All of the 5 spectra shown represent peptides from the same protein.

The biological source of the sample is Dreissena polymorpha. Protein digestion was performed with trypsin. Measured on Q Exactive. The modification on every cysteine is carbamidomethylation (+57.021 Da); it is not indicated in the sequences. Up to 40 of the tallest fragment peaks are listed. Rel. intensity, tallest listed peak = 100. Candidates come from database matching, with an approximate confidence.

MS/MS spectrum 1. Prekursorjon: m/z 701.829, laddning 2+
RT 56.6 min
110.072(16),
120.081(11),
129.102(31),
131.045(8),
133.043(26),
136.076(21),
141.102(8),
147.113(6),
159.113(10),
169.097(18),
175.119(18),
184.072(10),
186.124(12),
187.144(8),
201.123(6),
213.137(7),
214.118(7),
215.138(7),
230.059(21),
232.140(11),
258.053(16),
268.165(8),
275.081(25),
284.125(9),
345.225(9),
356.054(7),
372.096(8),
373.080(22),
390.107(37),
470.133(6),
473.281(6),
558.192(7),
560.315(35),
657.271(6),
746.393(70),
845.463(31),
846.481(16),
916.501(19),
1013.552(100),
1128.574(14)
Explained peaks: y1 at 175.119 | y2 at 232.140 | y3 at 345.225 | y4 at 473.281 | y5 at 560.315 | y6 at 746.393 | y7 at 845.463 | y8 at 916.501 | y9 at 1013.552 | y10 at 1128.574 | b2 at 275.081 | b3 at 390.107 | b5 at 558.192 | b6 at 657.271 | b2-NH3 at 258.053 | b3-H2O at 372.096 | b3-NH3 at 373.080 | b4-NH3 at 470.133 | a1 at 133.043 | int. PA-CO at 141.102 | int. PA at 169.097 | int. PAV at 268.165 | int. DPA at 284.125
Assignment: CNDPAVWSQLGR - 99%

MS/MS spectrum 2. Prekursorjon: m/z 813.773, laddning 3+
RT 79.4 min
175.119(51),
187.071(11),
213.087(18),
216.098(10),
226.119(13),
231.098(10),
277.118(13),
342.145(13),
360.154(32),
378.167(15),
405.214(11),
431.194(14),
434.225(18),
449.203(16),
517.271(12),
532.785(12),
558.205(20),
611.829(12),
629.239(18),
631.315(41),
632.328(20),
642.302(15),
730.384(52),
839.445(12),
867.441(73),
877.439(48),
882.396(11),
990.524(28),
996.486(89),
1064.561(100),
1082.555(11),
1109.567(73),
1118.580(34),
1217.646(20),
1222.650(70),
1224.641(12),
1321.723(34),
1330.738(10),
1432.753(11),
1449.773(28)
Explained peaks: y1 at 175.119 | y4 at 517.271 | y5 at 631.315 | y6 at 730.384 | y7 at 867.441 | y7^2+ at 434.225 | y8 at 996.486 | y9 at 1109.567 | y10 at 1222.650 | y10^2+ at 611.829 | y11 at 1321.723 | y12 at 1449.773 | y19^2+ at 1082.555 | b3 at 405.214 | b8 at 877.439 | b9 at 990.524 | b10 at 1118.580 | b11 at 1217.646 | b12 at 1330.738 | y12-NH3 at 1432.753 | int. NT at 216.098 | int. FE at 277.118
Assignment: KFEVNTSAIQVLIEHVNNLDR - 99%

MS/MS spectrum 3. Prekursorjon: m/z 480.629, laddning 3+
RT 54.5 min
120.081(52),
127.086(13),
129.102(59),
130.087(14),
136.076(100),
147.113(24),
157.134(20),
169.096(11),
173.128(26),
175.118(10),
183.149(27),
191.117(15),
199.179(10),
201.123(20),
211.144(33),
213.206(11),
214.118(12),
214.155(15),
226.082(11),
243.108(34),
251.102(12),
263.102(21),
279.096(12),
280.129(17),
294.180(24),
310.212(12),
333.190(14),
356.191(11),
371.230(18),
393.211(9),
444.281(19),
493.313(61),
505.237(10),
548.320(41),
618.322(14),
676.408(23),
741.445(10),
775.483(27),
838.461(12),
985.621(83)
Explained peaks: y1 at 175.118 | y4 at 548.320 | y5 at 676.408 | y6 at 775.483 | y8 at 985.621 | y8^2+ at 493.313 | b2 at 214.118 | int. PLV at 310.212 | int. NQI at 356.191 | Imm-Y at 136.076
Assignment: VNQIPLVKPYLR - 99%

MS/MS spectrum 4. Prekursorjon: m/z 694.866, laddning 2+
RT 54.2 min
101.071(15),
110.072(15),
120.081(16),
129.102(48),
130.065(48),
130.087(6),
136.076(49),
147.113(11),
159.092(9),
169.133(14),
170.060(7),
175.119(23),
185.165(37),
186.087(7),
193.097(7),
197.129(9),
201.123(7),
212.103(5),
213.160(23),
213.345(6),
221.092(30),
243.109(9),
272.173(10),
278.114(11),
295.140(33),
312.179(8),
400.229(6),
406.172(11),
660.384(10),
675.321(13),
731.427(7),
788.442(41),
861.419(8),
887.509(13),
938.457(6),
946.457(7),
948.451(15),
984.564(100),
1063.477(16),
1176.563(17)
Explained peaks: y1 at 175.119 | y2 at 312.179 | y5 at 675.321 | y7 at 861.419 | y8 at 948.451 | y9 at 1063.477 | y10 at 1176.563 | b2 at 213.160 | a2 at 185.165 | Imm-H at 110.072 | Imm-F at 120.081
Assignment: IVLDSSVFSEHR - 99%

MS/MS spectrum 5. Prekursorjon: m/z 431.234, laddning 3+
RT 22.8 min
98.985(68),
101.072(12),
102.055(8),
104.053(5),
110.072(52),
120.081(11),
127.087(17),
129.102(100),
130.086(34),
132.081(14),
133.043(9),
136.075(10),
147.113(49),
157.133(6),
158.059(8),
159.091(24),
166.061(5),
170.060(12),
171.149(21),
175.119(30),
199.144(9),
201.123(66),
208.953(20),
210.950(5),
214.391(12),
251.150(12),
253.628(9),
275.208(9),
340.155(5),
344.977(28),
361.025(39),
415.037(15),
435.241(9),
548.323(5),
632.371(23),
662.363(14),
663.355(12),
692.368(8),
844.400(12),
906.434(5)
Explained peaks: y1 at 147.113 | y2 at 275.208 | y3 at 435.241 | y4 at 548.323 | y5 at 663.355 | y1-H2O at 129.102 | y1-NH3 at 130.086 | Imm-Q at 101.072 | Imm-C(cam) at 133.043 | Imm-W at 159.091
Assignment: WKQSVDLCKK - 99%

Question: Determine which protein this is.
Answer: Clathrin heavy chain (DPMN_010657, A0A9D4N2J7).

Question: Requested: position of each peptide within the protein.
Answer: IVLDSSVFSEHR (313-324), KFEVNTSAIQVLIEHVNNLDR (376-396), CNDPAVWSQLGR (404-415), VNQIPLVKPYLR (744-755), WKQSVDLCKK (823-832).

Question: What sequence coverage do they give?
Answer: Covered residues: 67/974 (7%).